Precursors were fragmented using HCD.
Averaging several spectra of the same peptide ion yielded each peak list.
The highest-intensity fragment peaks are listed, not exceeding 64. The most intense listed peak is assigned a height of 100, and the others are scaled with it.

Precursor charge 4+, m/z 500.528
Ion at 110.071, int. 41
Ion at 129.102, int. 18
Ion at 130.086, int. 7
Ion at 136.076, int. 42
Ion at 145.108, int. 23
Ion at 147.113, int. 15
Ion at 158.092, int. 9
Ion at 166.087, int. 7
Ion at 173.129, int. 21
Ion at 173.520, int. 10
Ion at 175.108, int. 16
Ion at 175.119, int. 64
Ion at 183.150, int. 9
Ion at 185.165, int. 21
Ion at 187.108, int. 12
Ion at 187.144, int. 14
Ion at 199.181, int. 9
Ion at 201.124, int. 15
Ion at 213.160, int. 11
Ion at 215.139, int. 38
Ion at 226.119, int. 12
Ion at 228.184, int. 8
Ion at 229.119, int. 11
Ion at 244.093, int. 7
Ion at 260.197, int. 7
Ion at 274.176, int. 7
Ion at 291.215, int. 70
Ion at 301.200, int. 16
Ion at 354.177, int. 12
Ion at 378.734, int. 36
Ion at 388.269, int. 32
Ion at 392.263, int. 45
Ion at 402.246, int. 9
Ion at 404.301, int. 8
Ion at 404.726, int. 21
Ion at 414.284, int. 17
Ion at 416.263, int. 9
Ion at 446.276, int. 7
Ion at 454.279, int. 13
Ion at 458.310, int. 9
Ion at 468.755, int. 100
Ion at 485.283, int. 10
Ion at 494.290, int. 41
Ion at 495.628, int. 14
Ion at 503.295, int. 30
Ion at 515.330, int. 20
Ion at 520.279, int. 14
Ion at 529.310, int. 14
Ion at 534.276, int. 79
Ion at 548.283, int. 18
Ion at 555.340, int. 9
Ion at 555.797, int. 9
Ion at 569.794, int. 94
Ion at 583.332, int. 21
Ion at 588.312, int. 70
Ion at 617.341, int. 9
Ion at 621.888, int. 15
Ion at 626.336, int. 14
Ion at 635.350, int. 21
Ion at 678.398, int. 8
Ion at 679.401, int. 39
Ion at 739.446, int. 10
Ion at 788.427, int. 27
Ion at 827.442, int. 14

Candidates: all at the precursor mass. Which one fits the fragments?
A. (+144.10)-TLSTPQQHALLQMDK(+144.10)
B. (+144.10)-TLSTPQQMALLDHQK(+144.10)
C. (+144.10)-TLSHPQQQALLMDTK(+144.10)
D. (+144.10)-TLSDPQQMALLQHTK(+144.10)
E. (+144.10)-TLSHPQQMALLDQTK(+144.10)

Answer: E, (+144.10)-TLSHPQQMALLDQTK(+144.10). b and y ions matched in the spectrum: 2 for A, 2 for B, 6 for C, 4 for D and 10 for E.

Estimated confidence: almost certain
Identified fragments:
b7++	468.755
b9++	569.794
b8++	534.276
y1	291.215
y2	392.263
imm(H)	110.071
y3-NH3	503.295
whole tag	145.108
b6++	404.726
b4	583.332
y4	635.350
b10++	626.336
int PQQ	354.177
y4-H2O	617.341
a4	555.340
b3	446.276